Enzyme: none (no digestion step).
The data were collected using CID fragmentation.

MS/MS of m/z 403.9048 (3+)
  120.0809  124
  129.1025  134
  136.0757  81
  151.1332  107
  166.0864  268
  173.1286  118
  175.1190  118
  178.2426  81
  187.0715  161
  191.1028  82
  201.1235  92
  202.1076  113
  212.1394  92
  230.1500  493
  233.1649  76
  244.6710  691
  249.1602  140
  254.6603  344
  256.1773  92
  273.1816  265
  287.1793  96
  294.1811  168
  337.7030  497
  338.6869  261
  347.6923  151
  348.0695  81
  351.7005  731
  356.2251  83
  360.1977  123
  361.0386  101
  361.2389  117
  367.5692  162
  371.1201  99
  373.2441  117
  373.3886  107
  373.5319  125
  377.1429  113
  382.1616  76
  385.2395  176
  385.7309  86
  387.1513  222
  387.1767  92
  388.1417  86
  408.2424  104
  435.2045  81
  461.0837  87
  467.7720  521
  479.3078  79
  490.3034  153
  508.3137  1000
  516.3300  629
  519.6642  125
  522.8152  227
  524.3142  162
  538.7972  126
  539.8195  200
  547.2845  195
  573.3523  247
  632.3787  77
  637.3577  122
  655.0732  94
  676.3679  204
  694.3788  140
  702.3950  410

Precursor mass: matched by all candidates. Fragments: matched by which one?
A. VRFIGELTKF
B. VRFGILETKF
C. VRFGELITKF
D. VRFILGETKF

VRFIGELTKF, listed as A. Totals of matched b and y ions: 15 for A, 8 for B, 9 for C and 8 for D.

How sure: 99%
Assignments: y4 at 508.31 | b6²⁺ at 351.70 | b4 at 516.33 | int(TK) at 230.15 | b6 at 702.40 | y4²⁺ at 254.66 | y1 at 166.09 | y6-H2O²⁺ at 338.69 | b5 at 573.35 | b9²⁺ at 522.82 | y6-H2O at 676.37 | b3-H2O at 385.24 | y2 at 294.18 | int(GE) at 187.07 | y4-H2O at 490.30 | y6²⁺ at 347.69 | y6 at 694.38 | b2-NH3²⁺ at 120.08 | y5 at 637.36 | b7²⁺ at 408.24 | b5²⁺ at 287.18 | int(TK-H2O) at 212.14 | b2 at 256.18